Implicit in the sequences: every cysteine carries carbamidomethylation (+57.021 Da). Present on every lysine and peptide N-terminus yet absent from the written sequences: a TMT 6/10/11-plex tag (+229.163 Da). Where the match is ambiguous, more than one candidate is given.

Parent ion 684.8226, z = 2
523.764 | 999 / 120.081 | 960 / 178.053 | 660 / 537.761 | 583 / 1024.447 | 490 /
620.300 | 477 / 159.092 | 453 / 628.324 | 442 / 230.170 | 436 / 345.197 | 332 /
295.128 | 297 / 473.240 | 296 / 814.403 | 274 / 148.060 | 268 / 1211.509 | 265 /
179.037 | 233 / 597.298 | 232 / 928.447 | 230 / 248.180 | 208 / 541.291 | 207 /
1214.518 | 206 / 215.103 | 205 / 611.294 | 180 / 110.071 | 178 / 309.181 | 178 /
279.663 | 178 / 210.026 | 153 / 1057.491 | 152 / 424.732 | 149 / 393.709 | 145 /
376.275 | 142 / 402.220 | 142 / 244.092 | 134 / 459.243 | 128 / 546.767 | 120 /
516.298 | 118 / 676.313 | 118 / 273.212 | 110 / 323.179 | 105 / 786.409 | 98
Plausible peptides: {"DGRSWNEFE": "99%"}
Calculated monoisotopic mass: 1367.6309 Da
Matched intensity: 54%
Cleavages seen: 6 of 8
Order not shown by the fragments: R3-S4, W5-N6
Ions assigned: F immonium (120.08) | y1 (148.06) | W immonium (159.09) | tag ion (230.17) | int(NE) (244.09) | y2 (295.13) | b4²⁺ (323.18) | b1 (345.20) | b2 (402.22) | b6²⁺ (473.24) | b7²⁺ (537.76) | b3-NH3 (541.29) | b8²⁺ (611.29) | b4-NH3 (628.32) | precursor-NH3²⁺ (676.31) | b5-NH3 (814.40) | b6-NH3 (928.45) | y8 (1024.45) | b7-NH3 (1057.49)

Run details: The proteins underwent trypsin digestion.